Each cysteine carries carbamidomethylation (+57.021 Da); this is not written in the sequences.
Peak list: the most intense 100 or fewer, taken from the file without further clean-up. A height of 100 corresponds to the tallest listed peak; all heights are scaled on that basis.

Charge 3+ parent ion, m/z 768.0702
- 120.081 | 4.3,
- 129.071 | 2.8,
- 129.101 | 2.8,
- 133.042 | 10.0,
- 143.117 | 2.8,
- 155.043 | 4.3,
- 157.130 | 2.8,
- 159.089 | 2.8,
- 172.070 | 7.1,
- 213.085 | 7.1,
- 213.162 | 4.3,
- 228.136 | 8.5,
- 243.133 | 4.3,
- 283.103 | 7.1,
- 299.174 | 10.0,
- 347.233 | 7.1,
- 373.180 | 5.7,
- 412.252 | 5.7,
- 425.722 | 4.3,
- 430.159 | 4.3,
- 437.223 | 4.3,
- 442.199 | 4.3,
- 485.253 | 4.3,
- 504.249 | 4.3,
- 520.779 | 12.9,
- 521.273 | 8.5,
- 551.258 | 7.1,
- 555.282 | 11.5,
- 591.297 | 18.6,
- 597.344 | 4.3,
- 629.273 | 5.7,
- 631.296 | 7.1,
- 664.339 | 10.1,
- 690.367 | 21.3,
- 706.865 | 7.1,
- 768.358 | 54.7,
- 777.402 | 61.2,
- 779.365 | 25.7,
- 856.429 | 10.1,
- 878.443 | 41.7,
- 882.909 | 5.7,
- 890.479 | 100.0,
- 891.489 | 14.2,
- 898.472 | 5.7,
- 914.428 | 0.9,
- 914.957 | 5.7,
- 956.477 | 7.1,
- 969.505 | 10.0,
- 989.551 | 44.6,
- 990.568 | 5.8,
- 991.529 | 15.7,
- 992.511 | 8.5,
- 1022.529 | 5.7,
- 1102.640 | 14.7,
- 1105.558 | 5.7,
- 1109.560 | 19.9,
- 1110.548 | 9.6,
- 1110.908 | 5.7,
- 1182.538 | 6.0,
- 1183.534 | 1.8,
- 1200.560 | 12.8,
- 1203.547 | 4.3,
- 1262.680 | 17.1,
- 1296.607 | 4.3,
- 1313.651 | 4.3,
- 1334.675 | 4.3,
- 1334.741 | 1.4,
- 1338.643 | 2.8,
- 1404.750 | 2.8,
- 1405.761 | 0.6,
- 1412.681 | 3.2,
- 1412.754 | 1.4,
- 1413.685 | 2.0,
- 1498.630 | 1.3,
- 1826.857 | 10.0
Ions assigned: 890.479 y8, 777.402 y7, 989.551 y9, 690.367 y6, 591.297 y5, 1262.680 y11, 1102.640 y10, 891.489 y8 isotope, 1200.560 b12, 969.505 b10, 299.174 b3, 228.136 b2, 347.233 y3, 1182.538 b12-H2O, 898.472 b9, 1022.529 b11-H2O, 412.252 b4, 597.344 b6, 213.162 LV internal, 437.223 y8-NH3 2+, 1296.607 b13-NH3, 1313.651 b13, 129.101 y1-H2O, 1404.750 y13, 1183.534 b12-H2O isotope, 1412.754 b14, 1405.761 y13 isotope
Top hit: INAINAATEAACLVLSVDETVK
Reliability: 0.99
Other possibilities: none
Chemical formula: C98H168N26O35S
Precursor error: +0.1 ppm
Cleavages seen: 14 of 21

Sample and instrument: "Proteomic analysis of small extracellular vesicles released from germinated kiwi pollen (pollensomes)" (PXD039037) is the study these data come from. Origin (species): Actinidia chinensis. Digestion of the proteins employed trypsin. Instrument used: TripleTOF 6600.